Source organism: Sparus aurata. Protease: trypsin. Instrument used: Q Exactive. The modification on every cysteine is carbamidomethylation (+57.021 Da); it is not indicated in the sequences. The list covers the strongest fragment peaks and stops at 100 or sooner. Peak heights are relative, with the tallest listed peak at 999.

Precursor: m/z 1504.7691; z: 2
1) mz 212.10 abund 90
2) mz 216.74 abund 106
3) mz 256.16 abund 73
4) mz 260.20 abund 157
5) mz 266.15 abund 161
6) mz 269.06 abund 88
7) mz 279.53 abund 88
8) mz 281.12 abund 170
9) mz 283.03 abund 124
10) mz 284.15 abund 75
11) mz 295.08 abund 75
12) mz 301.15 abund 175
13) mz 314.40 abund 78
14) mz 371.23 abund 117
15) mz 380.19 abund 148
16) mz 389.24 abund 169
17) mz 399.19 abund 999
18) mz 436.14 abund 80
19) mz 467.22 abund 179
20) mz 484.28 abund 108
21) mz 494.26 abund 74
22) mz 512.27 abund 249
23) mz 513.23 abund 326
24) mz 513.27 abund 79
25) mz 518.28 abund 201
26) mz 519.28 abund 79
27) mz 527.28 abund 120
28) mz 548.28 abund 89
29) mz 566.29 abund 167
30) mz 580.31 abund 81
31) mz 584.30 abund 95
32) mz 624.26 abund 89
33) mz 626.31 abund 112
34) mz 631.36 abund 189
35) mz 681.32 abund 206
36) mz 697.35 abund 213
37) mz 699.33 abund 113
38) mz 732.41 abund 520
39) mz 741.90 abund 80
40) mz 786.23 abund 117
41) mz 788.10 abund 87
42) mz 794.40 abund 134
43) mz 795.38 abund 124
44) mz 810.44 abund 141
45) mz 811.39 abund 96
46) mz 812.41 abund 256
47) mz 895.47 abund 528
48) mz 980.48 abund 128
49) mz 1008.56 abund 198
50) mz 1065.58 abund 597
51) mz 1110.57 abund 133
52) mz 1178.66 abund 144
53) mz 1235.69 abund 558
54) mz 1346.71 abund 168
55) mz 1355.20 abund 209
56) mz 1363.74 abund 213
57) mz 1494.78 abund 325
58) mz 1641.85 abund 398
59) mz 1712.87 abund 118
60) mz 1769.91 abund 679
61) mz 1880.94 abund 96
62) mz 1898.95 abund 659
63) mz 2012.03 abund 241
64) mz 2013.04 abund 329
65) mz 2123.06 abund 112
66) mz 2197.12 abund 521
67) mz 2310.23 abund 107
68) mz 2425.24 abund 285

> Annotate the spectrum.
260.20 (y2 +LK); 389.24 (y3 +E); 518.28 (y4 +E); 631.36 (y5 +L); 732.41 (y6 +T); 895.47 (y7 +Y); 1008.56 (y8 +L); 1065.58 (y9 +G); 1178.66 (y10 +L); 1235.69 (y11 +G); 1363.74 (y12 +Q); 1494.78 (y13 +M); 1641.85 (y14 +F); 1769.91 (y16 +GA); 1898.95 (y17 +E); 2012.03 (y18 +I); 2197.12 (y20 +GQ); 2425.24 (y22 +DI); 301.15 (b3 +SVN); 584.30 (b6 +PSV); 699.33 (b7 +D); 812.41 (b8 +I); 1110.57 (b11 +GQI); 371.23 (y3-H2O); 1346.71 (y12-NH3); 1880.94 (y17-H2O); 2123.06 (y19-NH3); 380.19 (b4-H2O); 467.22 (b5-H2O); 566.29 (b6-H2O); 681.32 (b7-H2O); 794.40 (b8-H2O); 795.38 (b8-NH3); 212.10 (int. NP); 399.19 (int. PSVD); 512.27 (int. PSVDI); 2013.04 (y18 isotope)

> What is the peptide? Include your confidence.
SVNPSVDIGQIEGAFMQGLGLYTLEELK
Estimated probability: 0.99

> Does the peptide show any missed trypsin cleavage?
It has none.

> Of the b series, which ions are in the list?
b3, b6, b7, b8 and b11.

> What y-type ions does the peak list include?
y2, y3, y4, y5, y6, y7, y8, y9, y10, y11, y12, y13, y14, y16, y17, y18, y20 and y22.